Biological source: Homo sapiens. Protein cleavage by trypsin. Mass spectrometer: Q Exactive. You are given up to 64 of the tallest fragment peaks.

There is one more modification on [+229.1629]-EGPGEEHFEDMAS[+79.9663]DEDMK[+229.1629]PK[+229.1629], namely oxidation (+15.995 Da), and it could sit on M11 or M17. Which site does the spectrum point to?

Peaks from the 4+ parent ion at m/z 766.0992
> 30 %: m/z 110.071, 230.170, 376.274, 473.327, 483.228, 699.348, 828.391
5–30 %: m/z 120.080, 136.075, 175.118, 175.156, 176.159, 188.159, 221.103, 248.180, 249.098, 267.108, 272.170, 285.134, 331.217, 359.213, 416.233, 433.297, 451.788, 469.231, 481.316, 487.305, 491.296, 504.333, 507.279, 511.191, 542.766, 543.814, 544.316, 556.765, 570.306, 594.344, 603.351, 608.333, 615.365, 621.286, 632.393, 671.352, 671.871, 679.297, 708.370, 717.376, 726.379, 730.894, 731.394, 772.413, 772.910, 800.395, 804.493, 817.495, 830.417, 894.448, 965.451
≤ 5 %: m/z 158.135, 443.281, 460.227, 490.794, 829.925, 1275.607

It is M11, and not M17, that fits y4++ at 481.316 and y6++ at 603.351. The residue carrying it is M11: [+229.1629]-EGPGEEHFEDM[+15.9949]AS[+79.9663]DEDMK[+229.1629]PK[+229.1629].

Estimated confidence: 99%
Explained peaks:
  110.071 immonium H
  120.080 immonium F
  230.170 intact tag
  249.098 int(EH-H2O)
  267.108 int(EH)
  285.134 int(HF)
  331.217 a1
  359.213 b1
  376.274 y1
  416.233 b2
  473.327 y2
  481.316 y4++
  483.228 b7++
  556.765 b8++
  570.306 b4
  594.344 y6-H2O++
  603.351 y6++
  621.286 b9++
  671.352 a5
  699.348 b5
  730.894 y9-H3PO4++
  731.394 y9-H3PO4++ iso1
  800.395 a6
  828.391 b6
  965.451 b7